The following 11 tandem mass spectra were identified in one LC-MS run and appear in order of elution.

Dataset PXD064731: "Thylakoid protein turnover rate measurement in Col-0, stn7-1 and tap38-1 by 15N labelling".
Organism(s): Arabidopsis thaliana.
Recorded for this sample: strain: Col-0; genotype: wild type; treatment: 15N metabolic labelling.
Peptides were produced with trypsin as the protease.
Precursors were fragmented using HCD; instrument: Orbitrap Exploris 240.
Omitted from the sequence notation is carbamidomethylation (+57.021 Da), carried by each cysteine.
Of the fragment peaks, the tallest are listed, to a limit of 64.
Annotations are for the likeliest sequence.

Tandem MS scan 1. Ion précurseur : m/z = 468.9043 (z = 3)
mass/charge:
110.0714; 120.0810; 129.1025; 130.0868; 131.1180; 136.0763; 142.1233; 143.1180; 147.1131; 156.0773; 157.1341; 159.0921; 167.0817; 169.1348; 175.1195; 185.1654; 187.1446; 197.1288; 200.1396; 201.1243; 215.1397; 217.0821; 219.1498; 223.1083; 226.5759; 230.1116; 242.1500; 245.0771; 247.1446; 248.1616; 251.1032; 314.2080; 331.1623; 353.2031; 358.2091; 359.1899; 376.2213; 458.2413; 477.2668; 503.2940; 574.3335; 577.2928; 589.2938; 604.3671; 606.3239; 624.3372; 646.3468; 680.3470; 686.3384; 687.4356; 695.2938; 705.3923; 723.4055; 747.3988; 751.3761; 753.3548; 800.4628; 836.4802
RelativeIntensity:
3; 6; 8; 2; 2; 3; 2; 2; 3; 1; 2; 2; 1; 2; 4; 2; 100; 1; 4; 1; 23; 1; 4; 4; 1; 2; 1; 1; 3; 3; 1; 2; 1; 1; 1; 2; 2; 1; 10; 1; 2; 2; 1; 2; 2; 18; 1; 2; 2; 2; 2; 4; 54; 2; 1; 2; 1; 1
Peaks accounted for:
175.1195 → y1
200.1396 → a2
458.2413 → y8-H2O^2+
589.2938 → y10^2+
646.3468 → y5
747.3988 → y6
Peptide: NLDESVTDDKLR
Posterior probability: 90%
Could also be: none
Looks chimeric with: TIVFTQTK, charge 2, m/z 469.27; its peaks: y1 147.1131, b2 215.1397, y2 248.1616, b3 314.2080, y3 376.2213, y4 477.2668, y5 624.3372, y6 723.4055

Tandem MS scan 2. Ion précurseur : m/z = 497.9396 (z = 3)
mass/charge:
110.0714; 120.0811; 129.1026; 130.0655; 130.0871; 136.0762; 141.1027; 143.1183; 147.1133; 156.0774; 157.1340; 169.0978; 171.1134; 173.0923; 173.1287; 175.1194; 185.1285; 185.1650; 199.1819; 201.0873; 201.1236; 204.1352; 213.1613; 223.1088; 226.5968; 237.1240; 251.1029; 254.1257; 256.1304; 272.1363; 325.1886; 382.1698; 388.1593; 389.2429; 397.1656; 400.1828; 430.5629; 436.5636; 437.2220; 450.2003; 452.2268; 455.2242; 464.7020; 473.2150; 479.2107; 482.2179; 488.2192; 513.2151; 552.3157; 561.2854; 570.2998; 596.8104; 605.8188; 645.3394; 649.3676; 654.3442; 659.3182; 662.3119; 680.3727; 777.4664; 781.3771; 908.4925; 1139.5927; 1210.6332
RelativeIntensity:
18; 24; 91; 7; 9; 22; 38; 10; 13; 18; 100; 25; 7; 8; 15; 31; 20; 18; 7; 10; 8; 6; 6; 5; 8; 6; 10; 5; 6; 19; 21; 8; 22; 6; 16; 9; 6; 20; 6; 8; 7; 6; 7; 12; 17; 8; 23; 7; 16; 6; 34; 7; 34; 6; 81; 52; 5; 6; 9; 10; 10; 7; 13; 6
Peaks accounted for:
136.0762 → imm(Y)
141.1027 → internal PA-CO
157.1340 → a2
169.0978 → internal PA
175.1194 → y1
185.1285 → b2
256.1304 → internal PAS
325.1886 → y5^2+
400.1828 → internal PASGS
436.5636 → y12^3+
552.3157 → y4
570.2998 → y10^2+
596.8104 → y11-H2O^2+
605.8188 → y11^2+
645.3394 → y12-H2O^2+
649.3676 → y5
654.3442 → y12^2+
777.4664 → y6
1139.5927 → y10
1210.6332 → y11
Peptide: AIPASGSMKPTYIR
Posterior probability: 99%
Could also be: none

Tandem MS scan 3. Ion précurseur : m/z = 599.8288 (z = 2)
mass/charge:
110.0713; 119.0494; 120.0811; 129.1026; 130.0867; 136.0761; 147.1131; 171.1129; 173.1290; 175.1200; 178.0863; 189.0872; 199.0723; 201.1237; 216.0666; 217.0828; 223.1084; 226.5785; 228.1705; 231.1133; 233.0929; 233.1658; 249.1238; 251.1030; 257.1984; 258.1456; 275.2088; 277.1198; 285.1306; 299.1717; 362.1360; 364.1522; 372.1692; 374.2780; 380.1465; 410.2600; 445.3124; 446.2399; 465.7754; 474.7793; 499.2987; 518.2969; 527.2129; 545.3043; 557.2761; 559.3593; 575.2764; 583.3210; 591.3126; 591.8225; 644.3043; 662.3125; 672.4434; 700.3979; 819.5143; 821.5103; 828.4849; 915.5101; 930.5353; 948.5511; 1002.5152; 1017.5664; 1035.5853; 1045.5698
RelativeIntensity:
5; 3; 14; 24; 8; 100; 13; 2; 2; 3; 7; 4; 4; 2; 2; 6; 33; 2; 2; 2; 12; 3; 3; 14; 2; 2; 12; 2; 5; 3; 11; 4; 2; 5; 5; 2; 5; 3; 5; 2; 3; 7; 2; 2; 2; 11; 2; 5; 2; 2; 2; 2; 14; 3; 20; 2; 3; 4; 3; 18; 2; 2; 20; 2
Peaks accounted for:
120.0811 → imm(F)
129.1026 → y1-H2O
130.0867 → y1-NH3
136.0761 → imm(Y)
147.1131 → y1
171.1129 → internal AV
189.0872 → internal SE-CO
199.0723 → internal SE-H2O
217.0828 → internal SE
223.1084 → a2
228.1705 → internal VK
233.0929 → b2-H2O
249.1238 → internal EF-CO
251.1030 → b2
257.1984 → y2-H2O
275.2088 → y2
277.1198 → internal EF
299.1717 → internal LNA
362.1360 → b3-H2O
364.1522 → internal SEF
374.2780 → y3
380.1465 → b3
410.2600 → y7^2+
445.3124 → y4
446.2399 → internal FLNA
465.7754 → y8-H2O^2+
474.7793 → y8^2+
518.2969 → y9^2+
527.2129 → b4
559.3593 → y5
591.3126 → p-NH3^2+
672.4434 → y6
819.5143 → y7
930.5353 → y8-H2O
948.5511 → y8
1017.5664 → y9-H2O
1035.5853 → y9
Peptide: YSEFLNAVKK
Posterior probability: 99%
Could also be: none

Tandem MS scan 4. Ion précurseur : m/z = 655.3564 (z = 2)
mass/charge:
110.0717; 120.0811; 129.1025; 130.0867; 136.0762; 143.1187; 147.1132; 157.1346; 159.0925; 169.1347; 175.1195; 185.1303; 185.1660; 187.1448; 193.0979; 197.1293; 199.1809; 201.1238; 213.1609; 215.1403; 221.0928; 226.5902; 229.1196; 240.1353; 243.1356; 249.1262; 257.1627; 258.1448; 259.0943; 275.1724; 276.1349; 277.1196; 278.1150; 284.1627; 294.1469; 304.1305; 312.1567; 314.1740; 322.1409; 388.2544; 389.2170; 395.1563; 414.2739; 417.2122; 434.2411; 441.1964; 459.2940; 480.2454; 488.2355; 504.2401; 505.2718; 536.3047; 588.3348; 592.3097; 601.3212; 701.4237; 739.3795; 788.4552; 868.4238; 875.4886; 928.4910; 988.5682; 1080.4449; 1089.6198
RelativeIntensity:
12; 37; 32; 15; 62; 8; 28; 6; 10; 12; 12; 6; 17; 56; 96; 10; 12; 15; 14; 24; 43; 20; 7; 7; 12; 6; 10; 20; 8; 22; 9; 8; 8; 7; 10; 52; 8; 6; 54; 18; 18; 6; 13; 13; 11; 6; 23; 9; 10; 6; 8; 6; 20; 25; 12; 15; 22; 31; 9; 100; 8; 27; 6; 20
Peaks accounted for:
129.1025 → y1-H2O
130.0867 → y1-NH3
136.0762 → imm(Y)
147.1132 → y1
157.1346 → internal AL-CO
185.1303 → internal AL
187.1448 → internal TL-CO
193.0979 → a2
197.1293 → internal TL-H2O
201.1238 → internal LS
215.1403 → internal TL
221.0928 → b2
243.1356 → internal LE
257.1627 → y2-H2O
258.1448 → y2-NH3
275.1724 → y2
294.1469 → a3
304.1305 → b3-H2O
314.1740 → internal LEA
322.1409 → b3
388.2544 → y3
417.2122 → b4-H2O
459.2940 → y4
536.3047 → y10-H2O^2+
588.3348 → y5
701.4237 → y6
788.4552 → y7
875.4886 → y8
988.5682 → y9
1089.6198 → y10
Peptide: GYTLSSLEALQK
Posterior probability: 99%
Could also be: none

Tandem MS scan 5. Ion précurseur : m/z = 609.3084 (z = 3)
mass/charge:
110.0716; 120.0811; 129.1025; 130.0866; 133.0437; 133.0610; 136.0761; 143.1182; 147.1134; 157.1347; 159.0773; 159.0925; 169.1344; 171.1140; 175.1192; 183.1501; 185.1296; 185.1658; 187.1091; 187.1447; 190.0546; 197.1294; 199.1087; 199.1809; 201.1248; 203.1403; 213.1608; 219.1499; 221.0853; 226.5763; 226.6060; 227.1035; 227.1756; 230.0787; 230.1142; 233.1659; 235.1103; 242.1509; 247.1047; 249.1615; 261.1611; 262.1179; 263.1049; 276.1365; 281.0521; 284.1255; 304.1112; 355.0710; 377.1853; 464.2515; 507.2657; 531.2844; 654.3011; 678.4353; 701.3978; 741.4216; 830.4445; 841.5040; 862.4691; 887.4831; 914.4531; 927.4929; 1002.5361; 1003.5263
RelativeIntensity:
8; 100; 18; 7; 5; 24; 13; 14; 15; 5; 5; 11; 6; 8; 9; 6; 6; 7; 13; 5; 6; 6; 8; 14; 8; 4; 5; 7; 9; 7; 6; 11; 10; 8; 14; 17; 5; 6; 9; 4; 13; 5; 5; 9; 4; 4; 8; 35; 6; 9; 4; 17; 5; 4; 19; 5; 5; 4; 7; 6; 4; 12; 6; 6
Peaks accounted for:
120.0811 → imm(F)
129.1025 → y1-H2O
130.0866 → y1-NH3
147.1134 → y1
233.1659 → a2
242.1509 → internal GIA
261.1611 → b2
284.1255 → internal PEG
377.1853 → internal FTQ
464.2515 → y9^2+
701.3978 → y7
830.4445 → y8
927.4929 → y9
Peptide: IFTQFFDPEGIANAQK
Posterior probability: 90%
Could also be: none

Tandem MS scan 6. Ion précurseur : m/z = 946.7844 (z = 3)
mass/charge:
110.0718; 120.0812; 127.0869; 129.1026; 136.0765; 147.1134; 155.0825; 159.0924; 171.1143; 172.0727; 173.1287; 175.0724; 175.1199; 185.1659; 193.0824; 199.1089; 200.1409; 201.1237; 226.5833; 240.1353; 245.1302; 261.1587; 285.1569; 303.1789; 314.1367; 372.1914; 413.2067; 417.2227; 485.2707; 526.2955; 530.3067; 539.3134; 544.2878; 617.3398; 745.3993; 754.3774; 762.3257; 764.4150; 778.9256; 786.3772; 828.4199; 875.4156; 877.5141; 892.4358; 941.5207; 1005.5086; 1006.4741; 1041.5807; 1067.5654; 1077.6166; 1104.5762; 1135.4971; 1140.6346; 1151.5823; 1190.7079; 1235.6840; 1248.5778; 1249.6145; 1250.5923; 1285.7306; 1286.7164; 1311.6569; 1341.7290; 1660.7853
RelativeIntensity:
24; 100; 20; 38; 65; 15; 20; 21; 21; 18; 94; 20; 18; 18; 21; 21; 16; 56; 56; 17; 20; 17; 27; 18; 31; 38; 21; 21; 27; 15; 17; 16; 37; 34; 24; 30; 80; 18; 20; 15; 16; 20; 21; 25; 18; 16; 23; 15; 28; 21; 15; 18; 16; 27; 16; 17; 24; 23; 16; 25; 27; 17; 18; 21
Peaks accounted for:
136.0765 → imm(Y)
175.1199 → y1
303.1789 → y2
417.2227 → y3
530.3067 → y4
617.3398 → y5
745.3993 → y6
754.3774 → b7
875.4156 → y7-NH3
892.4358 → y7
941.5207 → y8-CH4SO
Peptide: KDDPNAISQAEAAYDMLLM[Oxidation]QSLNQR
Posterior probability: 90%
Could also be: none
Looks chimeric with: ACPTDVLEMIPWDGCK, charge 2, m/z 946.43; its peaks: y1 147.1134, y6 762.3257, y9 1135.4971, y10 1248.5778, y14 1660.7853

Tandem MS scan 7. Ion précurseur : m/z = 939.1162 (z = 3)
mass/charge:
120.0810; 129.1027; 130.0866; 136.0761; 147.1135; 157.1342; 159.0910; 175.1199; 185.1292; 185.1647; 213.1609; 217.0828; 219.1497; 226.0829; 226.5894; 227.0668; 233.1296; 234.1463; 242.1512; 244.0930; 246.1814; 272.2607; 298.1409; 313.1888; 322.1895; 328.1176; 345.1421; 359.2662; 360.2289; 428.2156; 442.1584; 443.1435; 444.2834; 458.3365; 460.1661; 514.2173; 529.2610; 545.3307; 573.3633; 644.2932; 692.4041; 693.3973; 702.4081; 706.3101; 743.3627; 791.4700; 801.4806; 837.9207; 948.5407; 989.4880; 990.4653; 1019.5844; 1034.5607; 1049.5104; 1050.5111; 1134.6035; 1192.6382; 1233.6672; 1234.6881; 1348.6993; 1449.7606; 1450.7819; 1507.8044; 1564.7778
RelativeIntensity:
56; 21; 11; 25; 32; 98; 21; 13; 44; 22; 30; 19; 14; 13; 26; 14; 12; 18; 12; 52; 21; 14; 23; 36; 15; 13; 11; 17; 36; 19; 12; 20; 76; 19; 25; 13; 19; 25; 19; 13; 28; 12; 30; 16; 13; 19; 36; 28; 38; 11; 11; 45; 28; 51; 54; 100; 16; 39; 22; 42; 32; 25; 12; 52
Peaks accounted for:
120.0810 → imm(F)
129.1027 → y1-H2O
130.0866 → y1-NH3
136.0761 → imm(Y)
147.1135 → y1
159.0910 → imm(W)
217.0828 → b2
226.0829 → internal EGG-H2O
234.1463 → y2
244.0930 → internal EGG
298.1409 → b3-H2O
444.2834 → y4
545.3307 → y5
692.4041 → y6
706.3101 → b6
791.4700 → y7
989.4880 → y20-H2O^2+
1034.5607 → y9
1192.6382 → y11
Peptide: DTVENFNPYAEGGAGTGTGWVFTPLSK
Posterior probability: 90%
Could also be: none
Looks chimeric with: AIQDTDVDAFVEDVLVK, charge 2, m/z 938.98; its peaks: b2 185.1292, y2 246.1814, b3 313.1888, y3 359.2662, b4 428.2156, y4 458.3365, b5 529.2610, y5 573.3633, b6 644.2932, y6 702.4081, b7 743.3627, y7 801.4806, y8 948.5407, y9 1019.5844, y10 1134.6035, y12 1348.6993, y13 1449.7606, y14 1564.7778

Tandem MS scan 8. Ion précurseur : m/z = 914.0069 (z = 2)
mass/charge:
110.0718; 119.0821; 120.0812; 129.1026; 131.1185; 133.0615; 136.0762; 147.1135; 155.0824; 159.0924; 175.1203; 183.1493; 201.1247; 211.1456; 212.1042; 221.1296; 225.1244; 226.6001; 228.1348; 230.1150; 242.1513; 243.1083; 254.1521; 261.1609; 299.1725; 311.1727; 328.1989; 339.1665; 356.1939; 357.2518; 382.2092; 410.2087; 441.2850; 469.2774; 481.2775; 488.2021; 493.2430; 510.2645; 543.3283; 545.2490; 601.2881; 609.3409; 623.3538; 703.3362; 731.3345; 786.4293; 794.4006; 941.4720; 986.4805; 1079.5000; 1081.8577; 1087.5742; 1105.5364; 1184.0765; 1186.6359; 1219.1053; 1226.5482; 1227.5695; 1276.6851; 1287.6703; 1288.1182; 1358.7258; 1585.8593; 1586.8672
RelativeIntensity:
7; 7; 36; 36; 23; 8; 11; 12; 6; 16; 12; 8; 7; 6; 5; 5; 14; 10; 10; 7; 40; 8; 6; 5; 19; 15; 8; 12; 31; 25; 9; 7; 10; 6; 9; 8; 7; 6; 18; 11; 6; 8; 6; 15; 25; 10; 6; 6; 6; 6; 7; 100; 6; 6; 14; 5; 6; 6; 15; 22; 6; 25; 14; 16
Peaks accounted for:
120.0812 → imm(F)
129.1026 → y1-H2O
147.1135 → y1
155.0824 → internal PG
159.0924 → imm(W)
183.1493 → internal PI-CO
201.1247 → internal TV
211.1456 → internal PI
225.1244 → b2-NH3
228.1348 → internal GGI
242.1513 → b2
243.1083 → internal QGG
254.1521 → internal VPG
299.1725 → b3
328.1989 → a4
339.1665 → b4-NH3
356.1939 → b4
357.2518 → y3
441.2850 → a5
469.2774 → b5
543.3283 → y4
545.2490 → internal PGFGW
623.3538 → b7-H2O
731.3345 → internal PGFGWW
786.4293 → y6
1087.5742 → y9
1186.6359 → y10
1287.6703 → y11
1358.7258 → y12
1585.8593 → y15
1586.8672 → y15 isotope
Peptide: IQGGIATVPGFGWWPIK
Posterior probability: 99%
Could also be: none

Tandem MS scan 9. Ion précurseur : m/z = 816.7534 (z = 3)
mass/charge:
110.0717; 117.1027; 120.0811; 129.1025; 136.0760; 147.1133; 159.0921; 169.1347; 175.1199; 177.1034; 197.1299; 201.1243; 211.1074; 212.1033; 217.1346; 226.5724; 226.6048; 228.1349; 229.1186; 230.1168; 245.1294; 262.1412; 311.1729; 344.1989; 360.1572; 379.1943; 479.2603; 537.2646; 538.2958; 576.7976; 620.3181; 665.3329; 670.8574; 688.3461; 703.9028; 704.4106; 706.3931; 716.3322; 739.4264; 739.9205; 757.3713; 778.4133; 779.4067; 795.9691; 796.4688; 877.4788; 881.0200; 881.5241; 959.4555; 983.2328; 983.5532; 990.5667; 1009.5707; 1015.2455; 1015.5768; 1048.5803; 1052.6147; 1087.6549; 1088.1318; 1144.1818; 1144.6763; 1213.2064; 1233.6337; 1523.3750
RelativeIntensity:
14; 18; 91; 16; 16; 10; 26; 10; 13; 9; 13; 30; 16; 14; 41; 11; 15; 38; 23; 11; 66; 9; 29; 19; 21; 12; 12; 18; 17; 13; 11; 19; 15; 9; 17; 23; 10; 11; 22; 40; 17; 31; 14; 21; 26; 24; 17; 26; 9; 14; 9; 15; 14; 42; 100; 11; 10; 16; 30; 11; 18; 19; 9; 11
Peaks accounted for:
120.0811 → imm(F)
129.1025 → y1-H2O
147.1133 → y1
201.1243 → a2
211.1074 → b2-H2O
229.1186 → b2
262.1412 → y2
537.2646 → y4
665.3329 → y5
716.3322 → b6
778.4133 → y6
877.4788 → y7
990.5667 → y8
Peptide: EVVCEVVEGDITQLVIQFQDK
Posterior probability: 90%
Could also be: none

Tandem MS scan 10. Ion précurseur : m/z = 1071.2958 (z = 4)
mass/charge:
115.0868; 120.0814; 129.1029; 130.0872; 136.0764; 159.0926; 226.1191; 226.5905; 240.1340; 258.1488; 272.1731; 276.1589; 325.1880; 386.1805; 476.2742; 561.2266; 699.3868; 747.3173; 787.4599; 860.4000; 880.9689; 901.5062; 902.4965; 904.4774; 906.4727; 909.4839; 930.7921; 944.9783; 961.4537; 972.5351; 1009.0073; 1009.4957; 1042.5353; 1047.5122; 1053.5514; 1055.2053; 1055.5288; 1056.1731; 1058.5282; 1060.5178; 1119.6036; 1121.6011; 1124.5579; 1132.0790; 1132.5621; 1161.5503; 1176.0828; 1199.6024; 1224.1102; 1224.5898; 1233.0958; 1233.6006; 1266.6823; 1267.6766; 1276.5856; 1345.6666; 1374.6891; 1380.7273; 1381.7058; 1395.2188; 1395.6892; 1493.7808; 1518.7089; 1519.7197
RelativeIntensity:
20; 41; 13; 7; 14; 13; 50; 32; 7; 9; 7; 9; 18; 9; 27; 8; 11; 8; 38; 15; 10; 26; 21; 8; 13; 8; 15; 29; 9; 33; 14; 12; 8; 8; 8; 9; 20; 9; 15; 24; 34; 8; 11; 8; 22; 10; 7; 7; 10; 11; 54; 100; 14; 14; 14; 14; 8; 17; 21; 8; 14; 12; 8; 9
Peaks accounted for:
120.0814 → imm(F)
129.1029 → y1-H2O
130.0872 → y1-NH3
226.1191 → internal PQ
258.1488 → y2-H2O
276.1589 → y2
325.1880 → internal PQV
386.1805 → b3
476.2742 → y4
699.3868 → internal PQVLNF
747.3173 → b6
787.4599 → y7
860.4000 → b7
901.5062 → y8
909.4839 → y16^2+
944.9783 → b16^2+
961.4537 → b8
972.5351 → y9
1009.0073 → b17^2+
1055.2053 → b27^3+
1058.5282 → b18^2+
1060.5178 → b9
1119.6036 → y10
1132.0790 → b19^2+
1161.5503 → b10
1224.1102 → b21-H2O^2+
1224.5898 → b21-NH3^2+
1233.0958 → b21^2+
1233.6006 → b21^2+ isotope
1266.6823 → y11
1267.6766 → y11 isotope
1276.5856 → b11
1345.6666 → b23^2+
1380.7273 → y12
1395.2188 → b24^2+
1493.7808 → y13
1518.7089 → b13
1519.7197 → b13 isotope
Peptide: RNDTMELTVTDIEKLEQVFSDPQVLNFFANPTITVEK
Posterior probability: 99%
Could also be: none

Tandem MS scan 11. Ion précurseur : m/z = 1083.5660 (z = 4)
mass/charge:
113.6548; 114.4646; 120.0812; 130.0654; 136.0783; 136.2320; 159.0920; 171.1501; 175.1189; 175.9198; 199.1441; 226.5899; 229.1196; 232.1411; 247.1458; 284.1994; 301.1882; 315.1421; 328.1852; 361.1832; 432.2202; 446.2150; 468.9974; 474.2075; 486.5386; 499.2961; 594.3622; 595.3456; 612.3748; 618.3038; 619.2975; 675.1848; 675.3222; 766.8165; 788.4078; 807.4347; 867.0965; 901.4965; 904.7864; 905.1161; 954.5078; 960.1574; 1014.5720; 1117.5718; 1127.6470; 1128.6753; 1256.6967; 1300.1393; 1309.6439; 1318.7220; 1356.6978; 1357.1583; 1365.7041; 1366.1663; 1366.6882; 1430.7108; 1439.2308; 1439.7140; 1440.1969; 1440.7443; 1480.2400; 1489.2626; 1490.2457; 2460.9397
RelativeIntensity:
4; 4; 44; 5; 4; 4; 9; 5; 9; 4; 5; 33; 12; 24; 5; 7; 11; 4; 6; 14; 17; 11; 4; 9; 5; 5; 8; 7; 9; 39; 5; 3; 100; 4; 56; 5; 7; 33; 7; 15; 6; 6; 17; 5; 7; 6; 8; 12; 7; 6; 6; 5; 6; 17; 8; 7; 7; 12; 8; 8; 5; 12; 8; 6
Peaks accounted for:
120.0812 → imm(F)
136.0783 → imm(Y)
159.0920 → imm(W)
171.1501 → internal VV-CO
175.1189 → y1
199.1441 → internal VV
229.1196 → internal VE
232.1411 → y2
247.1458 → internal FV
284.1994 → b3
328.1852 → internal VVE
361.1832 → y3
432.2202 → y4
594.3622 → b6-H2O
595.3456 → b6-NH3
612.3748 → b6
618.3038 → y5
675.3222 → y6
788.4078 → y7
901.4965 → y8
1014.5720 → y9
1127.6470 → y10
1256.6967 → y11
1300.1393 → b23-H2O^2+
1356.6978 → b13-H2O
1357.1583 → b24-NH3^2+
1430.7108 → b25-NH3^2+
1439.2308 → b25^2+
1480.2400 → b26-NH3^2+
Peptide: IGILNTPSWYTAGEQEYFTDKTTLFVVELILIGWAEGR
Posterior probability: 90%
Could also be: none